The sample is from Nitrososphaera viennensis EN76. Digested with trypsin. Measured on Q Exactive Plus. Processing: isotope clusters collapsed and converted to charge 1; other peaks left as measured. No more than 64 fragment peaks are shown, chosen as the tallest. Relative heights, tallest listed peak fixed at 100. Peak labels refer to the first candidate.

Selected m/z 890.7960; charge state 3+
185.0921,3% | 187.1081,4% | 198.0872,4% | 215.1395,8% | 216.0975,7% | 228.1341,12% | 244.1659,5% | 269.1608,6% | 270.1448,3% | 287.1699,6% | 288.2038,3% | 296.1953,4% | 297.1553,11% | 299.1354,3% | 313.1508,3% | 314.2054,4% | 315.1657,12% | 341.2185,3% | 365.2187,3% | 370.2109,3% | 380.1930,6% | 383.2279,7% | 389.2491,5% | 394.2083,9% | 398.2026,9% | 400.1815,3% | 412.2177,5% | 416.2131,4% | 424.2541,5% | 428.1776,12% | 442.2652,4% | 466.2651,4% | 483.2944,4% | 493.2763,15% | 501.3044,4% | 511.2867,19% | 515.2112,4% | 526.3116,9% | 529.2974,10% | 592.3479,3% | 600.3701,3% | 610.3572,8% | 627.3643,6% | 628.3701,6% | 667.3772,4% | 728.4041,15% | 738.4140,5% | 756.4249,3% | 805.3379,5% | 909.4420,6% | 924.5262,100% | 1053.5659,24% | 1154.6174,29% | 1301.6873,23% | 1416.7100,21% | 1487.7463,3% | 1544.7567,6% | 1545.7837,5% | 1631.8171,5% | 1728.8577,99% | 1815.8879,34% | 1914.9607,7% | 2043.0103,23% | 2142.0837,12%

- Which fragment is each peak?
  185.0921	SP internal
187.1081	SV internal
198.0872	b3-H2O
215.1395	TL internal
216.0975	b3
228.1341	VGA internal
287.1699	a4
288.2038	y2
296.1953	VTL-H2O internal
297.1553	b4-H2O
313.1508	PSGA internal
314.2054	VTL internal
315.1657	b4
341.2185	LVGA internal
389.2491	y3
398.2026	b5-H2O
416.2131	b5
428.1776	PSGAD internal
501.3044	a6
511.2867	b6-H2O
526.3116	y4
529.2974	b6
600.3701	a7
610.3572	b7-H2O
627.3643	y5
628.3701	b7
667.3772	b8-H2O
728.4041	y6
738.4140	b9-H2O
756.4249	b9
924.5262	y8
1053.5659	y9
1154.6174	y10
1301.6873	y11
1416.7100	y12
1487.7463	y13
1544.7567	y14
1631.8171	y15
1728.8577	y16
1815.8879	y17
1914.9607	y18
2043.0103	y20
2142.0837	y21

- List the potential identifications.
  AGSVTLVGAVSPSGADFTEPVTTHTIR - 99%

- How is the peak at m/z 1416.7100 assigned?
  That peak, m/z 1416.7100, is y12: the last 12 residues (DFTEPVTTHTIR), charge 1+.

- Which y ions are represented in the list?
  y2, y3, y4, y5, y6, y8, y9, y10, y11, y12, y13, y14, y15, y16, y17, y18, y20 and y21.